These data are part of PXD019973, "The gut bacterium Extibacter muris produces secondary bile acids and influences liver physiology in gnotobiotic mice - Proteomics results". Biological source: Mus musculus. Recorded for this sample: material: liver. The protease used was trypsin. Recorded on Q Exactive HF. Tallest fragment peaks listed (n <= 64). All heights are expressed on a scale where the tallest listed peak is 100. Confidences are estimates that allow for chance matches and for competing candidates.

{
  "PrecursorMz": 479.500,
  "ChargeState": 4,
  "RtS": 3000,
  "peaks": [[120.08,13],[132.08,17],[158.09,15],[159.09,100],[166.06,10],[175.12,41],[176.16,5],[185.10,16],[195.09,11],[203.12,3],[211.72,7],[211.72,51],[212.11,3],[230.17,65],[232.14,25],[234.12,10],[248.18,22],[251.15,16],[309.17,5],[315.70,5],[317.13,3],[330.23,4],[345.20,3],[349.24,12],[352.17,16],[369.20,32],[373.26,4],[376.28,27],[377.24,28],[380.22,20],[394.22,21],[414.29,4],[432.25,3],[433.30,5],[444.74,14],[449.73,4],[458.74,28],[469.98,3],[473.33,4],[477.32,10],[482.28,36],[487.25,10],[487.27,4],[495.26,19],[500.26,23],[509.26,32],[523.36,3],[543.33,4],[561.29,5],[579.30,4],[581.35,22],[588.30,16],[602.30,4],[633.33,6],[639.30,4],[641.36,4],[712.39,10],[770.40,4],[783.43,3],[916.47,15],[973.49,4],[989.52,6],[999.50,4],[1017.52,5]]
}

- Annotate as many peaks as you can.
  y1 +R = 175.12, y2 +G = 232.14, y3 +H = 369.20, y3++ = 185.10, y4 +I = 482.28, y5 +V = 581.35, y6 +M = 712.39, b5++ = 394.22, b6 +E = 916.47, b6++ = 458.74, b7 +T = 1017.52, b7++ = 509.26, b8++ +W = 602.30, y1-NH3 = 158.09, y3-NH3 = 352.17, b4-NH3 = 641.36, b5-NH3 = 770.40, a7 = 989.52, internal HG = 195.09, internal IH = 251.15, immonium W = 159.09, whole tag = 230.17

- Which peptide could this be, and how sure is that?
  1. (tmt)-RNSAEETWMVIHGR (99%)